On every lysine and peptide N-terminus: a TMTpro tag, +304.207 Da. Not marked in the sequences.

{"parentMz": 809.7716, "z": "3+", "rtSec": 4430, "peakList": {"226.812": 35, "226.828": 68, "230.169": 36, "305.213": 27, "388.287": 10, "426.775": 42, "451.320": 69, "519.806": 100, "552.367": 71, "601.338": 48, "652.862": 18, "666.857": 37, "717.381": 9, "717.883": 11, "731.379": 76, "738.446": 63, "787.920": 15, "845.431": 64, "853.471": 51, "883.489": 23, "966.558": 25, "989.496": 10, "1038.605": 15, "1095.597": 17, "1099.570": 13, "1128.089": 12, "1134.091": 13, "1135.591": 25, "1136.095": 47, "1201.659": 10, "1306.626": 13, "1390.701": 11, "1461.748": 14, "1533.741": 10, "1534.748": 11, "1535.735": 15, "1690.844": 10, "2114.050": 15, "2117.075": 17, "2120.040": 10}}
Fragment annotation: 451.320 is y1+ | 552.367 is y2+ | 738.446 is y3+ | 853.471 is y4+ | 966.558 is y5+ | 1095.597 is y6+ | 426.775 is b2++ | 1038.605 is b4+ | 519.806 is b4++ | 1201.659 is b5+ | 601.338 is b5++ | 666.857 is b6++ | 1461.748 is b7+ | 731.379 is b7++ | 787.920 is b8++ | 845.431 is b9++ | 305.213 is whole tag
First choice: KDADYMELDWTK
Estimated confidence: 99%
Next best: none close
Formula: C91[13C]21H174N18[15N]6O32S | Error: -1.8 ppm | Intensity explained: 63% | Backbone bonds with an ion: 9 of 11 | Protein's organism: Bdellovibrio bacteriovorus | Order not fixed by the main ion series: K1-D2, A3-D4

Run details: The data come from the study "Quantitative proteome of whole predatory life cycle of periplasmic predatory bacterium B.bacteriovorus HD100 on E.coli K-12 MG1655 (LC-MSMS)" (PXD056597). Taxonomy: Bdellovibrio bacteriovorus HD100. enzyme=trypsin. Instrument | Orbitrap Fusion Lumos.